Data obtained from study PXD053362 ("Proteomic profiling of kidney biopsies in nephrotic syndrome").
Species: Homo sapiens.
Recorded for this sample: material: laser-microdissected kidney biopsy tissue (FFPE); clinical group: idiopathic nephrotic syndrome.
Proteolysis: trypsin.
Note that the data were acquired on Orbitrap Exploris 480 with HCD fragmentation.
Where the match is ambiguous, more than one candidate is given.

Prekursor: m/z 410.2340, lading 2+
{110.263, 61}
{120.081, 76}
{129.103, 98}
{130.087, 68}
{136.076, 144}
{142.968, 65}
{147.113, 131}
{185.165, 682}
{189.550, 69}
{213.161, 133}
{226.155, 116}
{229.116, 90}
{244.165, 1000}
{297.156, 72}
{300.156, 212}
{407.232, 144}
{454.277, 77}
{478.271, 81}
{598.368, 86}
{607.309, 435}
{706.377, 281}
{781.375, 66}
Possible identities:
1) IVEAYPK [99%]
Molecular formula: C39H62N8O11
Calculated monoisotopic mass: 818.4538 Da
Precursor mass error: -0.4 ppm
Intensity explained: 84%
Backbone bonds with an ion: 6 of 6
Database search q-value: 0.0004
Protein match: Trifunctional enzyme subunit beta, mitochondrial (HADHB, P55084)
Location: 468-474
Annotation: y1 (147.113), y2 (244.165), y3 (407.232), y4 (478.271), y5 (607.309), y6 (706.377), b2 (213.161), y1-H2O (129.103), y1-NH3 (130.087), y2-H2O (226.155), a2 (185.165), int VEA (300.156), Y immonium (136.076)